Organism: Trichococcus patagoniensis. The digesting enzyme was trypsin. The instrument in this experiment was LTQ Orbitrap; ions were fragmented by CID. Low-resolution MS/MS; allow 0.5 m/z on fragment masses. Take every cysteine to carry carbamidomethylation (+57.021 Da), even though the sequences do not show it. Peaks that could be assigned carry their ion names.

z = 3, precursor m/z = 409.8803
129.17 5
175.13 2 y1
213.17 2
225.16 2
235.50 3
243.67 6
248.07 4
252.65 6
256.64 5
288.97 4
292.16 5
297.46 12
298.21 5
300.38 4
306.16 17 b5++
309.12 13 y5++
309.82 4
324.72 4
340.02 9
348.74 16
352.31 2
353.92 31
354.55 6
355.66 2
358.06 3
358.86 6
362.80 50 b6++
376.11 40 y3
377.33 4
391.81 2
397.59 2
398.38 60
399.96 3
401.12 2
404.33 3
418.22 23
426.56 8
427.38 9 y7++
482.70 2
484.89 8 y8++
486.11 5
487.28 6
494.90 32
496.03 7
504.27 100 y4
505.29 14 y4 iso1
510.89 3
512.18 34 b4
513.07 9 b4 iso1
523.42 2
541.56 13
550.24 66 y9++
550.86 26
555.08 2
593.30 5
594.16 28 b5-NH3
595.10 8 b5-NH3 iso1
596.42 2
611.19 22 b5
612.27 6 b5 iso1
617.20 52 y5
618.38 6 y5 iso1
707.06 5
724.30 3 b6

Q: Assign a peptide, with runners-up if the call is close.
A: KMDHVLQSNR - almost certain, 99%

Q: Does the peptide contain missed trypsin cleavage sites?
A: Count: 1. Location: after K1.

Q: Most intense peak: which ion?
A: You are looking at y4 at m/z 504.27, which corresponds to the last 4 residues (QSNR), charge 1+.

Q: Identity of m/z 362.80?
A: The peak at m/z 362.80 belongs to b6++, i.e. the first 6 residues (KMDHVL), charge 2+.

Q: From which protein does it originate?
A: Septation ring formation regulator EzrA (ezrA, A0A2T5IR57), residues 319 to 328.